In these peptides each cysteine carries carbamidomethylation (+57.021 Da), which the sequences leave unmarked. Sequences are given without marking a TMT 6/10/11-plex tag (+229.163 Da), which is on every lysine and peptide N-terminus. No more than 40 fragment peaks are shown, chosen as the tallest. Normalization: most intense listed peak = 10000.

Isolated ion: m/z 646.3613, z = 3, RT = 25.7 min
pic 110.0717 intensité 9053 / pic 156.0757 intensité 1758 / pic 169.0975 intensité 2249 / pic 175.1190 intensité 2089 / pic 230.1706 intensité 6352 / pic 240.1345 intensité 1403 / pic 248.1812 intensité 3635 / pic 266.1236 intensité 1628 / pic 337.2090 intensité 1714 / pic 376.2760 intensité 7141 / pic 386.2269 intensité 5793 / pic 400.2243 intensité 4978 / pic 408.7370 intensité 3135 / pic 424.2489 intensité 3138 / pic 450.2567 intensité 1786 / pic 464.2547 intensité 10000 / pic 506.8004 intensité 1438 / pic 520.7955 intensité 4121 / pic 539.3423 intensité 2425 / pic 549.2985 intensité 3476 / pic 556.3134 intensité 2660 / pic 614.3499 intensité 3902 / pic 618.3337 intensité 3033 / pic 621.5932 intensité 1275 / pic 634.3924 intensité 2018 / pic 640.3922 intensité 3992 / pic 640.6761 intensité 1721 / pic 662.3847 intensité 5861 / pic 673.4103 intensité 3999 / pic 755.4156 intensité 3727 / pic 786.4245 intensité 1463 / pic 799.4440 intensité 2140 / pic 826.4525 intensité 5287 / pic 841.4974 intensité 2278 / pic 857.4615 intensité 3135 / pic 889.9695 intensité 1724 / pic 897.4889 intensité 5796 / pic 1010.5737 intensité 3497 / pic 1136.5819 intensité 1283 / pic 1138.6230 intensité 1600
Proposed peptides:
1. AQ[-17.0265]HLHQLAADTYK [0.70]
Matched peaks: 376.2760 is y1, 539.3423 is y2, 640.3922 is y3, 755.4156 is y4, 826.4525 is y5, 897.4889 is y6, 1010.5737 is y7, 1138.6230 is y8, 549.2985 is b3, 662.3847 is b4, 799.4440 is b5, 400.2243 is b5^2+, 464.2547 is b6^2+, 520.7955 is b7^2+, 556.3134 is b8^2+, 634.3924 is a4, 266.1236 is internal-HQ, 110.0717 is Imm-H, 230.1706 is cleaved tag

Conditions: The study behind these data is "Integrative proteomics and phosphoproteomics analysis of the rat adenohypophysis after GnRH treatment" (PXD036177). Sample origin: Rattus norvegicus. Sample conditions: material: adenohypophysis; multiplexed conditions: negative control and GnRH (gonadorelin) treated. Protein digestion was performed with trypsin. Run on Q Exactive HF, fragmented with HCD.